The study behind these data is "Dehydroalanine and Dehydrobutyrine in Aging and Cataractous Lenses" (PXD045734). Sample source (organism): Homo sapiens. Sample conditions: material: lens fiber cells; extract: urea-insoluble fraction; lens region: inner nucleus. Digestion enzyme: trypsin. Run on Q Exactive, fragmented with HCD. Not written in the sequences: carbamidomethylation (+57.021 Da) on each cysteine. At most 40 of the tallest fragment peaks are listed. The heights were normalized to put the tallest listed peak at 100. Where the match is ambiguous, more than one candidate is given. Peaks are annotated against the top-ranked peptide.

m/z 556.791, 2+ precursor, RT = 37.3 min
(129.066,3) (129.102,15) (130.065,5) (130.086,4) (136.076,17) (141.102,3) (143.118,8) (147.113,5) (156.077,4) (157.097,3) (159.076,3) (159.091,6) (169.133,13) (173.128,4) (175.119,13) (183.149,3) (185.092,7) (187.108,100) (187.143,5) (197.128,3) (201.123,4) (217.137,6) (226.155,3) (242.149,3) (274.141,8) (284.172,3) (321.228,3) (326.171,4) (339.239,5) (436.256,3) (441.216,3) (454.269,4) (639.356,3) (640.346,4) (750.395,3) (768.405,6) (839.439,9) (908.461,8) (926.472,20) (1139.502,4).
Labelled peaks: 187.108 y2 +PA | 274.141 y3 +S | 226.155 b2 +KP | 339.239 b3 +I | 454.269 b4 +D | 640.346 b5 +W | 768.405 b7 +GA | 839.439 b8 +A | 926.472 b9 +S | 321.228 b3-H2O | 436.256 b4-H2O | 750.395 b7-H2O | 908.461 b9-H2O | 129.066 internal GA | 157.097 internal SP-CO | 159.076 internal AS | 185.092 internal SP | 326.171 internal PID | 159.091 immonium W
Match: KPIDWGAASPA
Estimated confidence: 0.99
Mods: none | Share of listed intensity explained: 61% | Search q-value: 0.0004 | Taxon: Homo sapiens | Neutral mass: 1111.567 Da | Specificity: one end was not made by the enzyme | Stretches of unproven order: K1-P2, G6-A7, P10-A11